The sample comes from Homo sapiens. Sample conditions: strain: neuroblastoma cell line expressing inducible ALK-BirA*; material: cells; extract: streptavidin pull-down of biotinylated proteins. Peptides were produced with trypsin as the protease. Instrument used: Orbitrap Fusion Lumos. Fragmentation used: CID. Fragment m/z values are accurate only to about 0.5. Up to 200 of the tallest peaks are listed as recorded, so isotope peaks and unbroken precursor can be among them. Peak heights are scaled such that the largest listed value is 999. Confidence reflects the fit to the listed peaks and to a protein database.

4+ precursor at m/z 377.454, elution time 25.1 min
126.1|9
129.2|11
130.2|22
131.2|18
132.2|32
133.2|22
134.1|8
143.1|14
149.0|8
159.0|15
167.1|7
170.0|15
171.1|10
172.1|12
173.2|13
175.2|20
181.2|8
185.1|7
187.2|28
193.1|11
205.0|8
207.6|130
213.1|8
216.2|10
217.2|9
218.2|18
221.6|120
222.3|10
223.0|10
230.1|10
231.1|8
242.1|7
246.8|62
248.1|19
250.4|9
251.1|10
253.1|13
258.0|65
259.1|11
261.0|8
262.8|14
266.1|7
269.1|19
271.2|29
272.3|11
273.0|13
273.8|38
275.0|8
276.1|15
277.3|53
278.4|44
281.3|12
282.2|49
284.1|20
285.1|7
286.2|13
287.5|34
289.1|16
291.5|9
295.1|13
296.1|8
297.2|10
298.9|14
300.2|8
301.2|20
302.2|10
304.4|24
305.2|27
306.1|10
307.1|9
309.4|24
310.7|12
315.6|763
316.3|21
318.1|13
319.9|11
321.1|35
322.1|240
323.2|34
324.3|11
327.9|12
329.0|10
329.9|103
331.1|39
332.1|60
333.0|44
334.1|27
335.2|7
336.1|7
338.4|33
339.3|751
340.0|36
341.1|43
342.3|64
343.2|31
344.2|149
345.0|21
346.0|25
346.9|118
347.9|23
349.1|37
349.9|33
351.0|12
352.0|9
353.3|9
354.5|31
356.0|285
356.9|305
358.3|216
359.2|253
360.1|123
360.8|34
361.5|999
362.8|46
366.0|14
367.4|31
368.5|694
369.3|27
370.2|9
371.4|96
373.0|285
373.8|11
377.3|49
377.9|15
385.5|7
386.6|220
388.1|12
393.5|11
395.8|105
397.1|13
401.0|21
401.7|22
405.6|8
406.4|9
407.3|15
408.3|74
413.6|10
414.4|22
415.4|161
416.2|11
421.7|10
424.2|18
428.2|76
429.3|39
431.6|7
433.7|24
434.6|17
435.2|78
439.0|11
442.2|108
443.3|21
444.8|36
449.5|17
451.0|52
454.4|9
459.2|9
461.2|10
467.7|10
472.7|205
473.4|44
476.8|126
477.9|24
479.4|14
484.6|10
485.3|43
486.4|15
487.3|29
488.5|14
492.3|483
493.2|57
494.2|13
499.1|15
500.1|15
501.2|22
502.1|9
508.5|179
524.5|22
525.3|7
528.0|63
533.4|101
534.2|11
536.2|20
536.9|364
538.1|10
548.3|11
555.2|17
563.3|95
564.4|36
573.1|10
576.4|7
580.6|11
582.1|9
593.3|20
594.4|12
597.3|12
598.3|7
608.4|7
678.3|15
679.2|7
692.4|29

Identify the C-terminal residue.
Residue: arginine (R).

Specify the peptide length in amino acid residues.
Peptide length = 10 residues.

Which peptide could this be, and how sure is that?
(tmtpro)-HLHHDAGIM(ox)R
Reliability: 0.99

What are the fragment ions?
322.1: y2; 435.2: y3; 492.3: y4; 563.3: y5; 476.8: y8^2; 533.4: y9^2; 356.0: y9^3; 442.2: b1; 221.6: b1^2; 692.4: b3; 346.9: b3^2; 415.4: b4^2; 472.7: b5^2; 315.6: b5^3; 508.5: b6^2; 536.9: b7^2; 358.3: b7^3; 339.3: b6^3 or y6^2; 373.0: precursor-18^4; 443.3: b1 iso1; 493.2: y4 iso1; 564.4: y5 iso1

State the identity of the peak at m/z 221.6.
That's b1^2 at m/z 221.6, in other words the first residue (H), charge 2+.

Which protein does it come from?
Golgin subfamily B member 1 (GOLGB1, Q14789), residues 2686 to 2695.